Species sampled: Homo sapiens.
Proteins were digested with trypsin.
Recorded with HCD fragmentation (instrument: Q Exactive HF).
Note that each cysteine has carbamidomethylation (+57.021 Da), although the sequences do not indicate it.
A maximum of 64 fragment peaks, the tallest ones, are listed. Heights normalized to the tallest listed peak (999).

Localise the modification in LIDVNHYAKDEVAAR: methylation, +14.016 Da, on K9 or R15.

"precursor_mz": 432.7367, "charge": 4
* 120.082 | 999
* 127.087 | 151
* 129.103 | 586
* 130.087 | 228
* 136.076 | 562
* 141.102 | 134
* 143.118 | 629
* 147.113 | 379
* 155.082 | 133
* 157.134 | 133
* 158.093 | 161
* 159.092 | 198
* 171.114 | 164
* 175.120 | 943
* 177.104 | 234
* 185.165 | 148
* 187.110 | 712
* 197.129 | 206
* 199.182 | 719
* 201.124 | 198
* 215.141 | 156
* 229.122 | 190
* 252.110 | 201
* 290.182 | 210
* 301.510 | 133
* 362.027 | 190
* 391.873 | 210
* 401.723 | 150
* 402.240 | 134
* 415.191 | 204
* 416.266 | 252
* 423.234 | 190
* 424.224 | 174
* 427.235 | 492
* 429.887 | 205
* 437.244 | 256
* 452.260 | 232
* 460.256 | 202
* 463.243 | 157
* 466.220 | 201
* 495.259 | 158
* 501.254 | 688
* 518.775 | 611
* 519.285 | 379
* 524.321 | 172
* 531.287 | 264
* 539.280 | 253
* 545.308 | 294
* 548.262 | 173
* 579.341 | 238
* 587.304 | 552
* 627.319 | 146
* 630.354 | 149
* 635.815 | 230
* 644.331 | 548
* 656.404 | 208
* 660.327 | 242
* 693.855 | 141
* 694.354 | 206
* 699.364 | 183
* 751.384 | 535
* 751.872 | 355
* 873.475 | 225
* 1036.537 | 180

With the modification at K9, the peptide reads LIDVNHYAK[Methyl]DEVAAR. K9 accounts for y1 at 175.120, y4 at 416.266 and y5 at 545.308, which R15 cannot do.

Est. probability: 85%
Fragment matches: 136.076 immonium Y | 143.118 internal-VA-CO | 158.093 y1-NH3 | 171.114 internal-VA | 175.120 y1 | 199.182 a2 | 252.110 internal-NH | 391.873 y10+++ | 401.723 y7++ | 416.266 y4 | 429.887 y11+++ | 437.244 y8++ | 501.254 y13+++ | 518.775 y9++ | 545.308 y5 | 587.304 y10++ | 635.815 y11-NH3++ | 644.331 y11++ | 660.327 y6 | 693.855 y12++ | 694.354 y12++ 13C | 751.384 y13++ | 873.475 y8 | 1036.537 y9